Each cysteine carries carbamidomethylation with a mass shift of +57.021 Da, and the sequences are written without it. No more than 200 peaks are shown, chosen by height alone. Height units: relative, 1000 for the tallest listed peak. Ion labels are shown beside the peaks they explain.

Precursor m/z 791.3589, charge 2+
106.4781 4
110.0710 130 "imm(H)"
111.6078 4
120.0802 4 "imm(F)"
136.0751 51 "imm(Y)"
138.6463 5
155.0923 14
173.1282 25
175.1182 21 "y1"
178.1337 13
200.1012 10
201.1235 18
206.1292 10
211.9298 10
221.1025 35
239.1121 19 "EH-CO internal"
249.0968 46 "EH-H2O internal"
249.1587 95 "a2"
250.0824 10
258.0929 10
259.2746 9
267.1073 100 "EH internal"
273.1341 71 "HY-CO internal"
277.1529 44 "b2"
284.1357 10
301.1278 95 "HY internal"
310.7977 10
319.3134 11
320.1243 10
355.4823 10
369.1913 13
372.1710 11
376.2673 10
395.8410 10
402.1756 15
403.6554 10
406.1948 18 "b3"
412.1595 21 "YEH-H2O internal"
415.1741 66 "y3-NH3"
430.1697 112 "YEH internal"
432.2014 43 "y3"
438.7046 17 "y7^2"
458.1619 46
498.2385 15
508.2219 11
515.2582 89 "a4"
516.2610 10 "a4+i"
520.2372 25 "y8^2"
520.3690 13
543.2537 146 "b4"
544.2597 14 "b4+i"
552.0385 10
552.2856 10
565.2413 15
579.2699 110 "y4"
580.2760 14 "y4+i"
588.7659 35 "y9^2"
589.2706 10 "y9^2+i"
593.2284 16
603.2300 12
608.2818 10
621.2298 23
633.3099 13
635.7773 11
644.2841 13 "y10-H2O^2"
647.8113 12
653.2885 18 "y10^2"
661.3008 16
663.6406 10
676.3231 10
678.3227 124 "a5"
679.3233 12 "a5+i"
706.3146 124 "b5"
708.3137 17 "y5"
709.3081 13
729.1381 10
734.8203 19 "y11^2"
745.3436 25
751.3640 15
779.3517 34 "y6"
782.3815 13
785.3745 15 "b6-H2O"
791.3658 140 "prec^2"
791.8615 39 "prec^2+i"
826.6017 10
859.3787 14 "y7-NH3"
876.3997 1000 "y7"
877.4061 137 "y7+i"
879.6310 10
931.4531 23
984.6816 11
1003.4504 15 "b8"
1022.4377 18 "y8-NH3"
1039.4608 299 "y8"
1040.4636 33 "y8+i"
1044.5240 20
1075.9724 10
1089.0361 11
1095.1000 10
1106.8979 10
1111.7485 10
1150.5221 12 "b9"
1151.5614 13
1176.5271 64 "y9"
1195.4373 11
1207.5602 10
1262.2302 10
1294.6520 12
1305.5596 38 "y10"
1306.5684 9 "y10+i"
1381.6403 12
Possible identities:
- LYEHYPAEFPCR, probability 99%
Modifications: only the fixed ones
Intensity explained: 82%

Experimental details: Fragmentation = HCD. Sample: chemically synthesised peptides.